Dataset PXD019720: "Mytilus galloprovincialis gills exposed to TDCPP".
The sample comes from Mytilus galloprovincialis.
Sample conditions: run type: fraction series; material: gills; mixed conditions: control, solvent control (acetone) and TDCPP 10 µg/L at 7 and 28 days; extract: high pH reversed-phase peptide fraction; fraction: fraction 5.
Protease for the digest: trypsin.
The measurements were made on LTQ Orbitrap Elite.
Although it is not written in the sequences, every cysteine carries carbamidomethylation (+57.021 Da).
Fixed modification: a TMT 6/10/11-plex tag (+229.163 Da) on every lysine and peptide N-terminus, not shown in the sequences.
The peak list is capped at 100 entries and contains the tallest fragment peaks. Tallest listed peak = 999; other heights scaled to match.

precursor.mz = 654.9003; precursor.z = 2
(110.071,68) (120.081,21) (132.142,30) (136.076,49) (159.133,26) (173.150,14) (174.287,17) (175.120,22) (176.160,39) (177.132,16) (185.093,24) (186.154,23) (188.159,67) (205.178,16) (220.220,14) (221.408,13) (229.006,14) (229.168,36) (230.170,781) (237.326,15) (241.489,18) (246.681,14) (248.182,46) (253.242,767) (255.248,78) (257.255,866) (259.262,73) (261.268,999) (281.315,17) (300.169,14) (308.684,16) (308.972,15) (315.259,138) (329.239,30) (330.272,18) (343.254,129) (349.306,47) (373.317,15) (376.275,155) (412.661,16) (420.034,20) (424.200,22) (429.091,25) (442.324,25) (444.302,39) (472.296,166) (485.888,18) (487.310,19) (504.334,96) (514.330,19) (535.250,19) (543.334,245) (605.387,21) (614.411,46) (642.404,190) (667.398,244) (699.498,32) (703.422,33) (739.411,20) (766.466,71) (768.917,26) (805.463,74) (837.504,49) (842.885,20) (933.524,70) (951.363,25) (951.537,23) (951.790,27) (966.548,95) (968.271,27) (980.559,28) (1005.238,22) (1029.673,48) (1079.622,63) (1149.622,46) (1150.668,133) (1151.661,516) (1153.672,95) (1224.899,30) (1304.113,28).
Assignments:
ion	m/z
immonium Y	136.08
whole tag	230.17
a1	315.26
b1	343.25
y1	376.28
a2	444.30
b2	472.30
y2-NH3	487.31
y2	504.33
b3	543.33
a4	614.41
b4	642.40
y3	667.40
y4	766.47
b5	805.46
y5	837.50
b6	933.52
y6	966.55
Assignment: IEAVYQK
How sure: near certain, 99%
Modifications: only the fixed ones; Calculated monoisotopic mass: 1307.7855 Da; Explained intensity: 35%; Bonds covered: 6 of 6; Precursor neutral mass: 1307.786 Da